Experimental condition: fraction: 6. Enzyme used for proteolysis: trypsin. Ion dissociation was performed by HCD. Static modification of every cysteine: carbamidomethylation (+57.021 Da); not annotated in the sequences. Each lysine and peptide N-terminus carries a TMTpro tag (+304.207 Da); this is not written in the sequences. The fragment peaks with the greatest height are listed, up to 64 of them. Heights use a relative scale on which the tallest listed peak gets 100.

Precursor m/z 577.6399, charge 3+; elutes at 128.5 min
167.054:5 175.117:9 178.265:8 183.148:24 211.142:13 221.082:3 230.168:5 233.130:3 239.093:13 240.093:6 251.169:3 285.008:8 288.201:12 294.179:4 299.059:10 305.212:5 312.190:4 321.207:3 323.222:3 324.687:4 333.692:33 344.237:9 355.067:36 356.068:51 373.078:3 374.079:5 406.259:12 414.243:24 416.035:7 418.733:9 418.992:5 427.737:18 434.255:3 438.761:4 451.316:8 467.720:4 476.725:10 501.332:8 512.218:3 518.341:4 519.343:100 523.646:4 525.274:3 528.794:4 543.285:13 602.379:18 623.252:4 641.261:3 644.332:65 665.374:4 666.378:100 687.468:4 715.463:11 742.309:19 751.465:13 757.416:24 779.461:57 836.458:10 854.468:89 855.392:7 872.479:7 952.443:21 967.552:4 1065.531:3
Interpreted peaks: y1 175.12, y2 288.20, y4 512.22, y5 641.26, y6 742.31, y7 855.39, y8 952.44, y8(2+) 476.73, y9 1065.53, b1 406.26, b2 519.34, b3 666.38, b4 779.46, y4-H3PO4 414.24, y5-H3PO4 543.29, y5-H2O 623.25, y6-H3PO4 644.33, y7-H3PO4 757.42, y8-H3PO4 854.47, y8-H3PO4(2+) 427.74, y8-H2O(2+) 467.72, y9-H3PO4 967.55, b2-H2O 501.33, b3-CH4SO 602.38, b4-CH4SO 715.46, a4 751.47, int(LP-CO) 183.15, int(LP) 211.14, int(PLT-H2O) 294.18, int(PLT) 312.19, cleaved tag 305.21
Ranked matches: {"TLM(+15.99)LPLTEGS(+79.97)LR": "high, 98%"}
Modifications: oxidation on M3 and phosphorylation on S10
Calculated monoisotopic mass: 1729.9010 Da
Error: -1.8 ppm
Intensity explained: 71%
Observed mass: 1729.898 Da